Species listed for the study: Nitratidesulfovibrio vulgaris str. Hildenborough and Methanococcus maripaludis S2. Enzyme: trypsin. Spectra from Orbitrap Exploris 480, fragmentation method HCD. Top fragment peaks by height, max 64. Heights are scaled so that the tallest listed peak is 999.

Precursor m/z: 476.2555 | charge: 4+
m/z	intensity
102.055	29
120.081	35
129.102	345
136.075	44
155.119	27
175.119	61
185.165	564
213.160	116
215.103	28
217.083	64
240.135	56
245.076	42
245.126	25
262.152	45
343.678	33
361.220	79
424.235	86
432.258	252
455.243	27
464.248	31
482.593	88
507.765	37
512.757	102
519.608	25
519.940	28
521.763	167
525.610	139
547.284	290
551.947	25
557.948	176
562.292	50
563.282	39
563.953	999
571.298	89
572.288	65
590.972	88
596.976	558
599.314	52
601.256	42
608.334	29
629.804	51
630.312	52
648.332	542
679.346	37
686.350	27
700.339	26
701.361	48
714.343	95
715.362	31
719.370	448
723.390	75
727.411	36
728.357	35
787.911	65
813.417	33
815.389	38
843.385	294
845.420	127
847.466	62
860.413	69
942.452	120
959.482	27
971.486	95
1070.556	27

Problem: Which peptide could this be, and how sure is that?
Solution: LVDEARELEKATDAVSR (0.99)

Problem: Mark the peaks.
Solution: imm E 102.055 | y1 175.119 | a2 185.165 | b2 213.160 | internal VD 215.103 | internal TD 217.083 | internal DE 245.076 | y2-NH3 245.126 | y2 262.152 | y3 361.220 | y8++ 424.235 | y4 432.258 | b8-NH3++ 455.243 | y13+++ 482.593 | y14+++ 525.610 | y5 547.284 | y15+++ 563.953 | y16+++ 596.976 | y6 648.332 | y7-H2O 701.361 | y7 719.370 | y13++ 723.390 | y14++ 787.911 | b7 813.417 | y15++ 845.420 | y8 847.466 | y9-NH3 959.482

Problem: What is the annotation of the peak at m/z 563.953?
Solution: m/z 563.953 is labelled y15+++, which refers to the last 15 residues (DEARELEKATDAVSR), charge 3+.